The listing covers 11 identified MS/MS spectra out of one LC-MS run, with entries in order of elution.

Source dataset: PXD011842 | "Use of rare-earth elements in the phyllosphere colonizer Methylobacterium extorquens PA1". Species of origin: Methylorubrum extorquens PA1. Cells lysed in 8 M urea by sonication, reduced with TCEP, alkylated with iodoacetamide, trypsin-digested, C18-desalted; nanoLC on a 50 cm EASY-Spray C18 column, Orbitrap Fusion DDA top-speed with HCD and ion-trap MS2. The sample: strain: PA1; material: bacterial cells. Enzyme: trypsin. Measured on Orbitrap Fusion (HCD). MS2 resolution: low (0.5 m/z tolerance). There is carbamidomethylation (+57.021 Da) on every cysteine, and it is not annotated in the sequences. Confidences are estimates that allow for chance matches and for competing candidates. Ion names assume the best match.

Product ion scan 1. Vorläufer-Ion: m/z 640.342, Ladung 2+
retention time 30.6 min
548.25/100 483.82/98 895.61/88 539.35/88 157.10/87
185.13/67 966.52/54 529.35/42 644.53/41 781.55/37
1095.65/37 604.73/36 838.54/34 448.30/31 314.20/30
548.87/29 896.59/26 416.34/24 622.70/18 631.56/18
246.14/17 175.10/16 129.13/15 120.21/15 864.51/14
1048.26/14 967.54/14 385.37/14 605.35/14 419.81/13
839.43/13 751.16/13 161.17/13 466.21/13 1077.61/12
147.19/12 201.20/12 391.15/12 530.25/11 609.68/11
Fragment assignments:
ion	m/z
a2 or y1-H2O	157.10
y1	175.10
b2	185.13
y2	246.14
b3	314.20
b4	385.37
y7²⁺	391.15
y4	416.34
y8²⁺	419.81
y9²⁺	448.30
y10²⁺	483.82
y5	529.35
y5+i	530.25
y11²⁺	548.25
y12²⁺	604.73
prec-H2O²⁺	631.56
y6	644.53
b8	751.16
y7	781.55
y8	838.54
y8+i	839.43
b9	864.51
y9	895.61
y9+i	896.59
y10	966.52
y10+i	967.54
y11-H2O or a12	1077.61
y11	1095.65
Possible identities:
1) ALEAGGHDLAVAR: 0.99

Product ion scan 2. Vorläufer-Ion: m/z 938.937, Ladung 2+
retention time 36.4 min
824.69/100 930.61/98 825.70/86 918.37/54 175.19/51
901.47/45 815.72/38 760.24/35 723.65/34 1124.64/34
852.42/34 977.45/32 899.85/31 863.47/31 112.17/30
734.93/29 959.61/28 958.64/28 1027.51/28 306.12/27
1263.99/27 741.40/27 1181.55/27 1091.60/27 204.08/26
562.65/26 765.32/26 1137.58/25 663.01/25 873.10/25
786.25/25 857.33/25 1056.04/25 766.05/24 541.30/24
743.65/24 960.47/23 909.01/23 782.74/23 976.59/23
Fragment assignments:
ion	m/z
y1	175.19
y13²⁺	760.24
b8	786.25
y14²⁺	824.69
y15-H2O²⁺	873.10
b9	901.47
y8-H2O	958.64
y8-NH3	959.61
y8	976.59
y9	1091.60
b11-H2O	1124.64
Possible identities:
1) GGDEGTRLDQLTTENDR: 0.90

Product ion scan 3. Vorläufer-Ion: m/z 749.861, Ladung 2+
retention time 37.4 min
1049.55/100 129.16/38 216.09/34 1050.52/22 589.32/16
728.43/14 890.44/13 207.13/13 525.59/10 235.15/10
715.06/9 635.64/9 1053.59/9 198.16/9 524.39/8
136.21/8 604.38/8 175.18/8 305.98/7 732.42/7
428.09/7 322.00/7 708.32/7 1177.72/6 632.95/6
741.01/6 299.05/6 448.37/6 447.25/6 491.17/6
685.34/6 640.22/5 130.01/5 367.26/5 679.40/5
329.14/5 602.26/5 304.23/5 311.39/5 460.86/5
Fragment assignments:
ion	m/z
imm Y	136.21
y1	175.18
a2	207.13
b2	235.15
b3	322.00
y4	524.39
y9²⁺	525.59
y10²⁺ or b11-H2O²⁺	589.32
y11²⁺	632.95
y6	708.32
prec-H2O²⁺	741.01
y9	1049.55
y9+i	1050.52
Possible identities:
1) SFSKPEDAIGYER: 0.99

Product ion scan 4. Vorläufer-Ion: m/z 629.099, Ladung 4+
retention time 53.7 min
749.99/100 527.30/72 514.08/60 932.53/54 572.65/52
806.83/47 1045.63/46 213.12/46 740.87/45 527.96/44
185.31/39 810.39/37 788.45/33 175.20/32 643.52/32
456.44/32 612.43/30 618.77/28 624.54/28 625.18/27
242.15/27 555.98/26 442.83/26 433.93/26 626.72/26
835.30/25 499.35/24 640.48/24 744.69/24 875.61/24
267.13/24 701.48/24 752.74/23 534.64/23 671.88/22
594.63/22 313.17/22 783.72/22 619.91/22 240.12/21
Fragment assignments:
ion	m/z
b2	242.15
y3-H2O	313.17
y5	572.65
b6-NH3	640.48
y6	643.52
y15-H2O²⁺	671.88
y7	744.69
b16²⁺	806.83
b17²⁺	835.30
Possible identities:
1) LQKGETFLVHGGSSGIGTTAIQIAK: 0.90

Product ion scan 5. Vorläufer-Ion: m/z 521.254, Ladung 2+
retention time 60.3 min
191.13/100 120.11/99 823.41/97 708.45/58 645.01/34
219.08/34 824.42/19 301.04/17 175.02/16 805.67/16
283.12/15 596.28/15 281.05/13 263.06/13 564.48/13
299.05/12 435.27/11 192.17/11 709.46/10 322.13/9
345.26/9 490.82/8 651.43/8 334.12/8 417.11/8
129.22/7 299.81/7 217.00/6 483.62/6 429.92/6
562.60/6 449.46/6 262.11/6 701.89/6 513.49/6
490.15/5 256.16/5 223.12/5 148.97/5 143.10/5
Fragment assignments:
ion	m/z
imm F	120.11
y1	175.02
a2	191.13
b2	219.08
y4²⁺	283.12
y2	322.13
b3	334.12
y3-H2O	417.11
y3	435.27
y4	564.48
y5	651.43
y6	708.45
y6+i	709.46
y7	823.41
y7+i	824.42
Possible identities:
1) AFDGSELFR: 0.99

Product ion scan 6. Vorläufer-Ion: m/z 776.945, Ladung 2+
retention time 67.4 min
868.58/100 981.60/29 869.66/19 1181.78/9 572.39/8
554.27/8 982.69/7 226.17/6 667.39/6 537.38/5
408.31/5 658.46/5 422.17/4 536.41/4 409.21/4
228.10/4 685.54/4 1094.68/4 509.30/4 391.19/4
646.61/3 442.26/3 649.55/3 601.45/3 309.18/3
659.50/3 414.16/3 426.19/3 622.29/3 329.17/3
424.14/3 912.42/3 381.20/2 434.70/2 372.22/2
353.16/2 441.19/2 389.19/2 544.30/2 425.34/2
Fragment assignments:
ion	m/z
b3-H2O	226.17
b4	372.22
b5-H2O	441.19
b5-NH3	442.26
b6-H2O	554.27
b6	572.39
y6	601.45
y7	658.46
b7-H2O	667.39
b7	685.54
y9	868.58
y9+i	869.66
y10	981.60
y10+i	982.69
y11	1094.68
y12	1181.78
Possible identities:
1) GSVQSIIPLGGQGALR: 0.90

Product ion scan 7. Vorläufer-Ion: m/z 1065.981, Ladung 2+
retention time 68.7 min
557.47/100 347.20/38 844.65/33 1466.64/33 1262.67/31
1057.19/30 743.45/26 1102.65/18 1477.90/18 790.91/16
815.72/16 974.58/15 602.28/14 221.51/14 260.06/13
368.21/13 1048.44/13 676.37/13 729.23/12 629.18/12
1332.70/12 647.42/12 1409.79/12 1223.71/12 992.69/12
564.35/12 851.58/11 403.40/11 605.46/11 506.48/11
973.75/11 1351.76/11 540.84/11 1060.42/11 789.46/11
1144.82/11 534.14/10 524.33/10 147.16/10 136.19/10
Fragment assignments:
ion	m/z
imm Y	136.19
y1	147.16
y2	260.06
y3	347.20
y5	557.47
b6-H2O	647.42
y7	743.45
y14²⁺	815.72
y8	844.65
b8-H2O	851.58
y9	973.75
prec-H2O²⁺	1057.19
y10	1102.65
y11	1262.67
y12	1409.79
y13	1466.64
Possible identities:
1) LEDGSYGFCEETGEPISLK: 0.99

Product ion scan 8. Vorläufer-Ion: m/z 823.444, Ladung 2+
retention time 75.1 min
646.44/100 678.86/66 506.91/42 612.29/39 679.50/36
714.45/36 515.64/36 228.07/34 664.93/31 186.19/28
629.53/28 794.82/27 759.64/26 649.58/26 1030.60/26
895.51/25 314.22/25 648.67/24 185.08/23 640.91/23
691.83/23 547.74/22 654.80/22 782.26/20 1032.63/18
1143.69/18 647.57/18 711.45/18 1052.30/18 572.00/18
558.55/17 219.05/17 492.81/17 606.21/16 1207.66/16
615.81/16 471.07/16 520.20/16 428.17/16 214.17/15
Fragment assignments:
ion	m/z
y2 or b2	219.05
b10²⁺	515.64
b6-NH3 or b12²⁺	629.53
b6	646.44
b6+i	647.57
b13²⁺	678.86
y14²⁺ or b14²⁺	714.45
b10	1030.60
b11	1143.69
Possible identities:
1) AFGKELPESALNVALS: 0.90

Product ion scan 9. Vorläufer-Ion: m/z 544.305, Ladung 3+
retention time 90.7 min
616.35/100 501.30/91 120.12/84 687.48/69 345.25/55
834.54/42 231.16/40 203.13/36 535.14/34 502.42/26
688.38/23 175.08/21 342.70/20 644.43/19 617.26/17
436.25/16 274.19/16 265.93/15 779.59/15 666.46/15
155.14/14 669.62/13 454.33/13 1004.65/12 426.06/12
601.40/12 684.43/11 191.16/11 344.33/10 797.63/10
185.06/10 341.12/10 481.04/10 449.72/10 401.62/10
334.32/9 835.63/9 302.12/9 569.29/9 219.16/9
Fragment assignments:
ion	m/z
imm F	120.12
y1	175.08
a2	203.13
b2	231.16
y2	274.19
b7²⁺	342.70
y7²⁺ or b3	344.33
y3	345.25
y5	501.30
y5+i	502.42
y6	616.35
y6+i	617.26
b7-H2O	666.46
b7	684.43
y7	687.48
y7+i	688.38
b8	797.63
y8	834.54
y8+i	835.63
y10	1004.65
Possible identities:
1) VMLPSVGLFADGVAVR: 0.99

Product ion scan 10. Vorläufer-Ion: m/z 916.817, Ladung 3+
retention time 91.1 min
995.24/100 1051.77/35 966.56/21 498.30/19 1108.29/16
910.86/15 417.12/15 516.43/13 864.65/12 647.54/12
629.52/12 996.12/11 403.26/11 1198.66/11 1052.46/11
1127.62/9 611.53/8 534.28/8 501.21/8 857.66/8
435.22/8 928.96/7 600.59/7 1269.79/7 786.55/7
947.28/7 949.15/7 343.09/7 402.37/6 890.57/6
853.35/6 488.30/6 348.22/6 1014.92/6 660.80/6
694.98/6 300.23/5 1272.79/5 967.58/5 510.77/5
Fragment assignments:
ion	m/z
b3	348.22
b4-H2O	417.12
b4	435.22
b5	534.28
b6	647.54
y19²⁺	864.65
prec-H2O³⁺	910.86
y20-H2O²⁺	928.96
y21²⁺	966.56
y22²⁺	995.24
y23²⁺	1051.77
y24²⁺	1108.29
y11	1127.62
y12	1198.66
y13	1269.79
Possible identities:
1) SFISVILGGFGGDSAAAAGGGQVETRPVK: 0.90

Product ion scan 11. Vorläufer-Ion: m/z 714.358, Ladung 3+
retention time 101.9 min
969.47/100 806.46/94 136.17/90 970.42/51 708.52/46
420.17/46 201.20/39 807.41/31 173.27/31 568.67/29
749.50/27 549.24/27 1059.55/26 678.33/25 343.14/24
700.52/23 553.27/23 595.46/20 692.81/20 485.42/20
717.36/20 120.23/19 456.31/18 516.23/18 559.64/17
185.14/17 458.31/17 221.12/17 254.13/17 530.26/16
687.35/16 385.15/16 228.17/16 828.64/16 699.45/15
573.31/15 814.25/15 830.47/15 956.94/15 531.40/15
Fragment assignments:
ion	m/z
imm F	120.23
imm Y	136.17
a2	173.27
b2	201.20
b3-H2O	254.13
b4	385.15
y3	420.17
y8²⁺	485.42
b10²⁺	530.26
y4	549.24
b6-NH3	553.27
y5	678.33
b7-H2O	699.45
prec-H2O³⁺	708.52
b7	717.36
y6	749.50
y7	806.46
y7+i	807.41
b8	830.47
y8	969.47
y8+i	970.42
b10	1059.55
Possible identities:
1) VTALNAFINDIYGAEECIK: 0.99